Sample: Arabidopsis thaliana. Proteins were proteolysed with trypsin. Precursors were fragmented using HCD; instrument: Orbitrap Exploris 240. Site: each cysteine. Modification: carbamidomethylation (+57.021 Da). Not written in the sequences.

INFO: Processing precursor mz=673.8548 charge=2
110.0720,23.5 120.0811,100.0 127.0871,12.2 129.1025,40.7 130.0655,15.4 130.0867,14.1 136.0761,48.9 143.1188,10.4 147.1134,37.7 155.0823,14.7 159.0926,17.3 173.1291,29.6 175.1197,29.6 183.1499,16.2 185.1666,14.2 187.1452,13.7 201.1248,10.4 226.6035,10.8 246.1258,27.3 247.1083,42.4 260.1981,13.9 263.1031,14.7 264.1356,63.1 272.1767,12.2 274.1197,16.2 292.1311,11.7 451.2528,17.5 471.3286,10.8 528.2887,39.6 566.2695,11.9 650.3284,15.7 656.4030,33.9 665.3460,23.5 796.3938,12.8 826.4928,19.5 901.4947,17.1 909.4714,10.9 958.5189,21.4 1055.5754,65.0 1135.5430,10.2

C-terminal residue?
K, lysine.

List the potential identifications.
1. QYPGPWQVMLK (prob. 99%)

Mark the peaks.
147.1134	y1
260.1981	y2
901.4947	y7
451.2528	y7++
958.5189	y8
1055.5754	y9
528.2887	y9++
292.1311	b2
129.1025	y1-H2O
130.0867	y1-NH3
274.1197	b2-H2O
264.1356	a2
665.3460	p-NH3++
127.0871	internal-PG-CO
155.0823	internal-PG
566.2695	internal-PGPWQ
136.0761	imm Y
159.0926	imm W